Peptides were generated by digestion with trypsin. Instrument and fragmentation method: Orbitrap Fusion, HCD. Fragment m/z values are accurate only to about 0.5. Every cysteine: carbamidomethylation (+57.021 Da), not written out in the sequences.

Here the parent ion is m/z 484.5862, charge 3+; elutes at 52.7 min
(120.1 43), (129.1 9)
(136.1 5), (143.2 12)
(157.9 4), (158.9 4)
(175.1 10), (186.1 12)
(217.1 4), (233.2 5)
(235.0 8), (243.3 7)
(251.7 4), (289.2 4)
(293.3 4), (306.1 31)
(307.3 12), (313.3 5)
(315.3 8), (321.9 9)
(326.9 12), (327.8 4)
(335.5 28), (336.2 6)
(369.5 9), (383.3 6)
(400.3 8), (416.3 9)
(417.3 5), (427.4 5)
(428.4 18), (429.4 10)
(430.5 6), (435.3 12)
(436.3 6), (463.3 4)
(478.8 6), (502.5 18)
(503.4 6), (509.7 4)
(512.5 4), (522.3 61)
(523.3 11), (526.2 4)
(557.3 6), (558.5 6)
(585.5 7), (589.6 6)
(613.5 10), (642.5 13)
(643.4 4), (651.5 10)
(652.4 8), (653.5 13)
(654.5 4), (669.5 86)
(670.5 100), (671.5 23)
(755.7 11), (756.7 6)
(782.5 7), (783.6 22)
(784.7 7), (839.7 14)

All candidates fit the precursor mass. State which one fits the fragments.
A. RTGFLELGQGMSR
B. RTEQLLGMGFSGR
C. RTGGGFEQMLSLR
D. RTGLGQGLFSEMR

D: RTGLGQGLFSEMR.

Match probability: 99%
Assignments: 120.1 [F immonium] | 243.3 [b5 2+] | 306.1 [y2] | 315.3 [b3] | 326.9 [b7-H2O 2+] | 335.5 [y5 2+ or b7 2+] | 428.4 [b4] | 435.3 [y3] | 522.3 [y4] | 523.3 [y4 isotope] | 613.5 [b6] | 653.5 [b7-NH3] | 654.5 [b7-NH3 isotope] | 669.5 [y5] | 670.5 [b7] | 671.5 [b7 isotope] | 782.5 [y6] | 783.6 [b8] | 784.7 [b8 isotope] | 839.7 [y7]